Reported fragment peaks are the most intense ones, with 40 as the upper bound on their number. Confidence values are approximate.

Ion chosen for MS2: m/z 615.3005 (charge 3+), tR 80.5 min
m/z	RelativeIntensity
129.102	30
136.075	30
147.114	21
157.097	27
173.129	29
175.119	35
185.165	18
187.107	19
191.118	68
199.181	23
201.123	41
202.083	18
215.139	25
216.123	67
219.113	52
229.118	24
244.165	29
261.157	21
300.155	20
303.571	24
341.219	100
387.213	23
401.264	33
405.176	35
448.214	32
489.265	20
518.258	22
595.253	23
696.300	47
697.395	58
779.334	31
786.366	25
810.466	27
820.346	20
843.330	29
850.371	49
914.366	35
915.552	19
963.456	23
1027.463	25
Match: FAADIISVLAM(+15.99)TM(+15.99)SGER [99%]
Modifications: oxidation on M11 and oxidation on M13; Molecular formula: C78H130N20O27S2; Precursor mass error: -3.2 ppm; Share of listed intensity explained: 41%; Cleavages seen: 10 of 16; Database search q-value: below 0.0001; Protein: 26S proteasome non-ATPase regulatory subunit 2 (PSMD2, P56701); Residues: 121-137; Protein's organism: Bos taurus; Order not shown by the fragments: F1-A2, A3-D4, I6-V8, S14-E16
Labelled peaks: y1 at 175.12, a2 at 191.12, b2 at 219.11, internal ADI at 300.16, b4 at 405.18, y4 at 448.21, b5 at 518.26, y5 at 595.25, y6 at 696.30, y7-CH4SO at 779.33, y7 at 843.33, y8-CH4SO at 850.37, y8 at 914.37, y9-CH4SO at 963.46, y9 at 1027.46

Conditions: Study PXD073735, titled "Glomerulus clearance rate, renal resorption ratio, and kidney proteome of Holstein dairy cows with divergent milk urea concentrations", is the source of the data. Biological source: Bos taurus. The sample: strain: German Holstein; material: kidney cortex and medulla; medium: total mixed ration, 15% crude protein. Proteins were proteolysed with trypsin. The peptides were measured on Q Exactive HF.